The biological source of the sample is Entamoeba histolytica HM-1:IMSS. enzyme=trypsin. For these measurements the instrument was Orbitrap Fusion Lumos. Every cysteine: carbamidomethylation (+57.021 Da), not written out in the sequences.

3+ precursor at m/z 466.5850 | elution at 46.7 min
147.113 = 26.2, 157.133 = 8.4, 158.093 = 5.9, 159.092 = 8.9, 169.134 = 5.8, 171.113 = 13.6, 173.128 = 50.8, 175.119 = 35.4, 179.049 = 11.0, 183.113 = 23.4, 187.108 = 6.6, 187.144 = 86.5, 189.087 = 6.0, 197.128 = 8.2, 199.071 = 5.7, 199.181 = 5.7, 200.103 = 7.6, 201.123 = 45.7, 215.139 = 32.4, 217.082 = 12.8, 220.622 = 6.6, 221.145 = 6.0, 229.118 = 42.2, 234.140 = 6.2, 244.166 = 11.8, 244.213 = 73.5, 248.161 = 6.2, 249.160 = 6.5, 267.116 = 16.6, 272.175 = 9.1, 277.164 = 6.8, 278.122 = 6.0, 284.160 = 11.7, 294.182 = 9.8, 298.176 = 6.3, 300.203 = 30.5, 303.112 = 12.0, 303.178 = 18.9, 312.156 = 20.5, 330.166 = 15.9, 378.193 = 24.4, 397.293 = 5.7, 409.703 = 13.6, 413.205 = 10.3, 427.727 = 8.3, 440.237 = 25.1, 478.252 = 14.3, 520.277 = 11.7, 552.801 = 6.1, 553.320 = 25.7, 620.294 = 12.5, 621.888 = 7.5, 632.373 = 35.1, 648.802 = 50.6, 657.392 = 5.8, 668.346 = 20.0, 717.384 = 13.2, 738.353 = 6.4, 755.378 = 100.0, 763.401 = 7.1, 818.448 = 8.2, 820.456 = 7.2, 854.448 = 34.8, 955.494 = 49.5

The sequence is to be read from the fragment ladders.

For precursor m/z 466.5850 and charge 3+: neutral mass 1396.733 Da.

Stepping through the y ions from the C-terminus, beginning from water plus a proton (19.018):
y1 175.119: +156.101 = R
y2 303.178: +128.059 = Q
y3 440.237: +137.059 = H
y4 553.320: +113.083 = L/I
y5 668.346: +115.026 = D
y6 755.378: +87.032 = S
y7 854.448: +99.070 = V
y8 955.494: +101.046 = T
Subtract the last y ion from the whole peptide (MH+): 442.25 = a stretch of undetermined residues

b series (read from the N-terminus; start 1.007, a proton):
b2 229.118: +228.111 = possibly D + L/I, or E + V, or M + P (order not shown)
b3 330.166: +101.048 = T

Joining the ladders at b 330.166 and y 955.494: 113.09 = L/I

What the steps support is (228.111 Da)TLTVSDLHQR; they leave the rest open. L is written for L/I.

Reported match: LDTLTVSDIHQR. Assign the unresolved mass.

228.111: LD, 228.111 by calculation
Whole peptide: calculated 1396.731 Da, measured 1396.733.

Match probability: 0.99
Annotated peaks:
175.119	y1
303.178	y2
440.237	y3
220.622	y3++
553.320	y4
277.164	y4++
668.346	y5
755.378	y6
378.193	y6++
854.448	y7
427.727	y7++
955.494	y8
478.252	y8++
229.118	b2
330.166	b3
158.093	y1-NH3
738.353	y6-NH3
312.156	b3-H2O
201.123	a2
187.108	internal-VS
187.144	internal-TL-CO
189.087	internal-DT-CO
197.128	internal-TL-H2O
199.071	internal-DT-H2O
215.139	internal-TL
217.082	internal-DT